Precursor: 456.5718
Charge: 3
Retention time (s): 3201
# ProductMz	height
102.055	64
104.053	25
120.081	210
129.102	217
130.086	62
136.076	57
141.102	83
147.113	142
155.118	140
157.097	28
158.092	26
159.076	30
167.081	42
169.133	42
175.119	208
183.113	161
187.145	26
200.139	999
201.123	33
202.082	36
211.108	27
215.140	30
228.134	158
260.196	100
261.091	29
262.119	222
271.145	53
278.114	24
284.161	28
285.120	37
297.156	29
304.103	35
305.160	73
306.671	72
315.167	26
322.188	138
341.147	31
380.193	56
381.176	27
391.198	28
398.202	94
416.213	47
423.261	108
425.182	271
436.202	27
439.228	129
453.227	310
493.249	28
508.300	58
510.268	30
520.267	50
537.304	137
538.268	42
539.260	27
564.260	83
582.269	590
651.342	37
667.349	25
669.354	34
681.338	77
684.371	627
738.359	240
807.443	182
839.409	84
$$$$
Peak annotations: {"y1+ +R": 175.12, "y2+ +F": 322.19, "y3+ +M": 453.23, "y4+ +E": 582.27, "y5+ +V": 681.34, "y6+ +G": 738.36, "y7+ +T": 839.41, "b2+ +LN": 228.13, "b3+ +S": 315.17, "b4+ +T": 416.21, "y1-NH3+": 158.09, "y2-NH3+": 305.16, "y3-NH3+": 436.20, "y4-H2O+": 564.26, "b2-NH3+": 211.11, "b3-H2O+": 297.16, "b4-H2O+": 398.20, "b7-H2O+": 669.35, "a2+": 200.14, "internal GV-CO": 129.10, "internal GV": 157.10, "internal TG": 159.08, "internal TI-CO": 187.15, "internal NS": 202.08, "internal TI": 215.14, "internal EM": 261.09, "immonium E": 102.06, "immonium M": 104.05, "immonium F": 120.08}
Best candidate: LNSTITGVEMFR [secure]
Monoisotopic mass: 1366.6915 Da
Explained intensity: 55%
Observed mass: 1366.694 Da
Order not fixed by the main ion series: L1-N2

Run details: The biological material was derived from Maribacter sp. MAR_2009_72. Experimental condition: strain: MAR_2009_72 (DSM 29384); material: cells; medium: HaHa_100V with 0.3 g/L casamino acids; treatment: galactose; dose: 2 g/L; time: harvest at OD600 0.25. Digestion was done with trypsin. The spectra come from Q Exactive HF, and fragmentation was by HCD.